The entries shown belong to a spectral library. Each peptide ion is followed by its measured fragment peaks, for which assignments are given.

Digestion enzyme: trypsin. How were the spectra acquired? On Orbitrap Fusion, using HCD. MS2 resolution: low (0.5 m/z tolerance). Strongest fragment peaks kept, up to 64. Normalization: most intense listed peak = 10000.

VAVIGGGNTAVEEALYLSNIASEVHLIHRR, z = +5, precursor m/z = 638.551
1. 129.1;656
2. 136.1;4502 [Y immonium]
3. 143.1;2452 [a2]
4. 171.0;4229 [b2]
5. 175.2;1663 [y1]
6. 185.1;822
7. 201.1;1241
8. 229.1;1168
9. 249.1;1581 [b6^2]
10. 259.1;1026
11. 270.2;2869 [b3]
12. 277.2;845
13. 312.1;710
14. 330.1;1282
15. 376.2;620
16. 383.2;657 [b4]
17. 385.3;817 [b9^2]
18. 397.2;608
19. 411.9;609
20. 414.3;542
21. 425.2;542
22. 429.2;836
23. 438.3;516
24. 465.9;678 [y7^2]
25. 514.4;508
26. 535.5;613
27. 565.5;547
28. 573.6;1086
29. 574.3;1139
30. 599.4;520
31. 609.5;6714 [y10^2]
32. 652.2;668
33. 665.9;1515 [y11^2]
34. 670.4;594
35. 723.0;3533 [y12^2]
36. 724.0;829
37. 757.9;1649
38. 766.5;10000 [y13^2]
39. 767.4;2405
40. 769.4;1074 [b9]
41. 814.5;1087 [y6-17]
42. 823.1;7158 [y14^2]
43. 823.9;1483
44. 827.3;1002
45. 840.4;1113 [b10]
46. 895.7;1160 [y15-18^2]
47. 904.6;7920 [y15^2]
48. 905.5;2383
49. 961.2;3052 [y16^2]
50. 962.0;1178
51. 996.7;2203 [y17^2]
52. 997.7;692
53. 1042.5;289
54. 1050.9;257
55. 1052.1;215
56. 1061.2;1265 [y18^2]
57. 1062.1;667
58. 1068.5;202 [b12]
59. 1117.4;347
60. 1125.7;500 [y19^2]
61. 1133.8;302
62. 1201.7;250 [y21-18^2]
63. 1218.0;220
64. 1268.6;378 [b14]
Assignment confidence: 0.99